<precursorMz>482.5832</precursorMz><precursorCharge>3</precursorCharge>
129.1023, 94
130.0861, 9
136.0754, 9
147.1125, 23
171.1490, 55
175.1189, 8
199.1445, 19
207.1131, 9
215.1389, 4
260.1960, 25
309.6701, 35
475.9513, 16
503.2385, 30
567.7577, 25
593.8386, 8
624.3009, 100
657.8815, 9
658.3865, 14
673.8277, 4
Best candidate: VVLEGNTDERGTR (confident)
PTMs: none | Molecular formula: C58H100N20O23 | Monoisotopic mass: 1444.7270 Da | Intensity explained: 56% | Bonds covered: 6 of 12 | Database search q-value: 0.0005 | Protein match: Peptidoglycan-associated lipoprotein (pal, P0A138) | Observed mass: 1444.728 Da | Order not fixed by the main ion series: G5-D8, E9-T12
Annotated peaks: 175.1189 y1 +R | 309.6701 y5++ | 503.2385 y9++ | 567.7577 y10++ +E | 624.3009 y11++ +L | 673.8277 y12++ +V | 199.1445 b2 +VV | 171.1490 a2

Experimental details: Organism: Pseudomonas putida KT2440. Sample details: strain: PaW85 (KT2440 isogenic); material: whole cells; genotype: wild type; medium: M9 glucose + casamino acids; time: mid-log phase. Proteolysis was carried out with trypsin. Instrument = LTQ Orbitrap XL.